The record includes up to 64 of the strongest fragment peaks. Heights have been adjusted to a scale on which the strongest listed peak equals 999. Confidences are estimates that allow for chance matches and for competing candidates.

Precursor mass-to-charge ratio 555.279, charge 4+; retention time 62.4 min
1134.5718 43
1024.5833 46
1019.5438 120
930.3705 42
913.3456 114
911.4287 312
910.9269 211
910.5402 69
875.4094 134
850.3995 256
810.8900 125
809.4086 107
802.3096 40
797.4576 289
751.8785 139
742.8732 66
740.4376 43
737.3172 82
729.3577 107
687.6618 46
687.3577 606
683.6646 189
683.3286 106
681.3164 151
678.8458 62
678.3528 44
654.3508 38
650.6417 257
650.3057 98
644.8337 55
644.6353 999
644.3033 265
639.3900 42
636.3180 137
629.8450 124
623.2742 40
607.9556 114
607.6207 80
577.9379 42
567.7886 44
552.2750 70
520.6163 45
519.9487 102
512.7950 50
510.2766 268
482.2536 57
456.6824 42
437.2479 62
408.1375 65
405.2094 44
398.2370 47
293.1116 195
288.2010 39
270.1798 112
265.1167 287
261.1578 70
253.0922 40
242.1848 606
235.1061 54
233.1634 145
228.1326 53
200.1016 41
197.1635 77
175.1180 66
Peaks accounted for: 175.1180: y1 +R; 437.2479: y3 +VY; 552.2750: y4 +D; 681.3164: y5 +E; 809.4086: y6 +K; 405.2094: y6^2; 1019.5438: y8 +PI; 510.2766: y8^2; 1134.5718: y9 +D; 567.7886: y9^2; 636.3180: y10^2 +H; 729.3577: y11^2 +W; 810.8900: y12^2 +Y; 875.4094: y13^2 +E; 910.9269: y14^2 +A; 607.6207: y14^3; 650.3057: y15^3 +Q; 683.3286: y16^3 +V; 270.1798: b2 +[Carbamidomethyl]-LV; 398.2370: b3 +Q; 242.1848: a2; 607.9556: y14^3 isotope; 683.6646: y16^3 isotope; 911.4287: y14^2 isotope
Possible peptides:
1) [Carbamidomethyl]-LVQAEYWHDPIKEDVYR, 0.65

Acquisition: The biological material was derived from Homo sapiens. Proteins were subjected to digestion with trypsin. Tandem mass spectra were obtained on Orbitrap Fusion Lumos by means of HCD fragmentation.